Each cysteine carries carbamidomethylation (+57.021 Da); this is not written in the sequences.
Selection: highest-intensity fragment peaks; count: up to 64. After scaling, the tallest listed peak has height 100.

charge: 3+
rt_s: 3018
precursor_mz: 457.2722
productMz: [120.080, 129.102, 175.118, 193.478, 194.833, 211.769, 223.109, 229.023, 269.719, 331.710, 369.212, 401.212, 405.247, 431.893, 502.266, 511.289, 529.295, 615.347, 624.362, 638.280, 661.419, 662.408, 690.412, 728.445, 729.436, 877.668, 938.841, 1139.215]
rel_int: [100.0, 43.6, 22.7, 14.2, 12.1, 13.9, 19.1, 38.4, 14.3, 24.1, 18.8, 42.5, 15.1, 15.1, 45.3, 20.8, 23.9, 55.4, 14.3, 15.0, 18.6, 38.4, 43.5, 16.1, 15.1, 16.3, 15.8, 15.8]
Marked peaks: 175.118 -> y1; 401.212 -> y3; 502.266 -> y4; 511.289 -> b5-H2O; 529.295 -> b5; 615.347 -> y5; 624.362 -> b6-H2O
Putative IDs:
#1 KTPTTILLTPER: 0.90
Monoisotopic mass: 1368.7977 Da | Intensity explained: 30% | Protein's organism: Homo sapiens | Measured neutral mass: 1368.795 Da | Residues the ladder does not order: K1-T5, P10-E11

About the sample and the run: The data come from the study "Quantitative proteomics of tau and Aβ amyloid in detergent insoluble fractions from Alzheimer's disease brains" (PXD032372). In terms of species, the sample is from Homo sapiens. Conditions of this sample: material: frontal cortex; clinical group: Alzheimer's disease. The proteins were cleaved with Lys-N. Fragmentation: HCD; instrument: Orbitrap Eclipse.